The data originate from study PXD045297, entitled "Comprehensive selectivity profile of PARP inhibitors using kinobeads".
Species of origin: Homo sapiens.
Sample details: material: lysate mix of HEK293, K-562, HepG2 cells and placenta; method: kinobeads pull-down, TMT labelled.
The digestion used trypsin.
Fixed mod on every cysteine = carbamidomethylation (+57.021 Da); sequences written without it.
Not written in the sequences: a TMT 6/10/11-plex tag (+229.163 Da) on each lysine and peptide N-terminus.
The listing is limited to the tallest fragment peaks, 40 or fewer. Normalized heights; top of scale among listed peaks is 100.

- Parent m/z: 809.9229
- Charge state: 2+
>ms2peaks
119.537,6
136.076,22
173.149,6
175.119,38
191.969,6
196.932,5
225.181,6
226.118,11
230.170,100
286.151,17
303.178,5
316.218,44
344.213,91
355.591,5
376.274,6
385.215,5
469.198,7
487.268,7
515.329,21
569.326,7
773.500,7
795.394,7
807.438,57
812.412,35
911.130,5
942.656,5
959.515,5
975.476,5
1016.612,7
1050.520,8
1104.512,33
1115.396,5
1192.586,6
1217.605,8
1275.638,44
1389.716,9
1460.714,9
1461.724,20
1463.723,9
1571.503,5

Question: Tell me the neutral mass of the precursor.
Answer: It is 1617.831 Da, since (m/z − 1.00728) × 2 gives that value.

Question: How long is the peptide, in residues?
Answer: The peptide is 11 residues long.

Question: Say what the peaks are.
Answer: [(175.119, "y1 +R"), (303.178, "y2 +Q"), (515.329, "y4 +LV"), (807.438, "y6 +YE"), (1050.520, "y8 +QD"), (1275.638, "y10 +PQ"), (344.213, "b1 +N"), (569.326, "b3 +PQ"), (812.412, "b5 +QD"), (975.476, "b6 +Y"), (1104.512, "b7 +E"), (1217.605, "b8 +L"), (286.151, "y2-NH3"), (385.215, "y3-NH3"), (795.394, "b5-NH3"), (316.218, "a1"), (226.118, "internal PQ"), (136.076, "imm(Y)"), (230.170, "cleaved tag")]

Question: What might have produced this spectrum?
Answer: NPQQDYELVQR, probability 99%

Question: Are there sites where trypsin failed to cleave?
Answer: None.

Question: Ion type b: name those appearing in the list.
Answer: b1, b3, b5, b6, b7 and b8.